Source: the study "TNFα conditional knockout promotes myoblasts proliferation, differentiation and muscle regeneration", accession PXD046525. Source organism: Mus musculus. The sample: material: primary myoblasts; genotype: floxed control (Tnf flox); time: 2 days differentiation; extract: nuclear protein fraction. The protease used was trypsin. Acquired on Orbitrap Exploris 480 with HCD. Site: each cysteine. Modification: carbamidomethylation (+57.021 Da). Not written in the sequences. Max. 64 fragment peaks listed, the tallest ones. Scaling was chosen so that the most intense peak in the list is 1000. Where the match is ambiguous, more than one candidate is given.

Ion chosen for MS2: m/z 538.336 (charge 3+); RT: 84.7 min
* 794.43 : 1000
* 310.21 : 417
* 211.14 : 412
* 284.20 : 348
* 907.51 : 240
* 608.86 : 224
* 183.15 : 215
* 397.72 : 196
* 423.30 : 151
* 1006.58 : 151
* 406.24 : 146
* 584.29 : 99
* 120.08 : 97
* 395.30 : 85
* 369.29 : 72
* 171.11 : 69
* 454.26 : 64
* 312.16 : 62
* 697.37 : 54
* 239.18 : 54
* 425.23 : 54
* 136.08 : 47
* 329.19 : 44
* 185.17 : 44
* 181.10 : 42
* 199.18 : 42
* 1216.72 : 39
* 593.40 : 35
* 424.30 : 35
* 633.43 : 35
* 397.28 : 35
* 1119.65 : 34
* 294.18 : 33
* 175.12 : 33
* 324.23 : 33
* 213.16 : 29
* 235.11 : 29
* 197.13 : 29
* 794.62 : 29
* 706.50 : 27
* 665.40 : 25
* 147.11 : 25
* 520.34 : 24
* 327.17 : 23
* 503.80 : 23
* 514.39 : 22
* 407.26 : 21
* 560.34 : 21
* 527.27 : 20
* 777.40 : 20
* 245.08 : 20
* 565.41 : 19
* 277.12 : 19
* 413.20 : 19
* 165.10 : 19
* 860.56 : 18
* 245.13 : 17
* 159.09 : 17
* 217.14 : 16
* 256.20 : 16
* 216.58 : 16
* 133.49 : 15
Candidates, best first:
* LGIIPLVLPLGSHQR: 99%
Share of listed intensity explained: 77% | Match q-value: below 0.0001 | Observed mass: 1611.986 Da
What each peak is: b2 = 171.11 | y1 = 175.12 | internal-IP-CO = 183.15 | internal-LV-CO = 185.17 | internal-IP = 211.14 | internal-LV = 213.16 | a3 = 256.20 | b3 = 284.20 | internal-PLV = 310.21 | internal-IIP = 324.23 | a4 = 369.29 | b4 = 397.28 | y7++ = 397.72 | internal-IPLV = 423.30 | y8++ = 454.26 | y9++ = 503.80 | y4 = 527.27 | y10++ = 560.34 | y5 = 584.29 | y11++ = 608.86 | internal-PLVLPL = 633.43 | y12++ = 665.40 | y6 = 697.37 | y7-NH3 = 777.40 | y7 = 794.43 | y8 = 907.51 | y9 = 1006.58 | y11 = 1216.72